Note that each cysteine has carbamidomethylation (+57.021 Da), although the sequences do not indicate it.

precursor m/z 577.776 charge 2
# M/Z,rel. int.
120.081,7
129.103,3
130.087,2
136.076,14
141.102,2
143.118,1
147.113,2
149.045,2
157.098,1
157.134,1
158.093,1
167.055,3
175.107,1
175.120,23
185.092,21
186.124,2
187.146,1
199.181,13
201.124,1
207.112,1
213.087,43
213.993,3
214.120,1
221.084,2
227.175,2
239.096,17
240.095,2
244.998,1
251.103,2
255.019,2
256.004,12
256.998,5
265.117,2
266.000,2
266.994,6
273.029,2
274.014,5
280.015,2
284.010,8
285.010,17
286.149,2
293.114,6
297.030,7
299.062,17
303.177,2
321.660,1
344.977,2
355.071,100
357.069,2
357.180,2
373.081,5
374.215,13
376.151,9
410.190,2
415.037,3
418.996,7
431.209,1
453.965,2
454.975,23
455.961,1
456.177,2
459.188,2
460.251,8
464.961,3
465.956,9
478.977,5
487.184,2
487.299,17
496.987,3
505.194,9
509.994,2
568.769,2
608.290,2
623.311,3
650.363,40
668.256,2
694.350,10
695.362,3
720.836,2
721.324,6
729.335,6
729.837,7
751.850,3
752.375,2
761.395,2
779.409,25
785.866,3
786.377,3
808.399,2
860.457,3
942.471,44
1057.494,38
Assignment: PDYEYLAQR, high, 99%
Chemical formula: C52H75N13O17
Monoisotopic mass: 1153.5404 Da
Intensity explained: 44%
Bond coverage: 8 of 8
Precursor neutral mass: 1153.537 Da
Explained peaks: {"Imm-Y": 136.076, "y1-NH3": 158.093, "y1": 175.120, "a2": 185.092, "b2": 213.087, "internal YE-CO": 265.117, "y2-NH3": 286.149, "internal YE": 293.114, "y2": 303.177, "y3": 374.215, "b3": 376.151, "internal YEY": 456.177, "b4-H2O": 487.184, "y4": 487.299, "b4": 505.194, "prec-H2O++": 568.769, "y5": 650.363, "b5": 668.256, "y6-H2O": 761.395, "y6": 779.409, "y7": 942.471, "y8": 1057.494}

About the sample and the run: This sample is of Homo sapiens origin. Note that fragmentation was by HCD.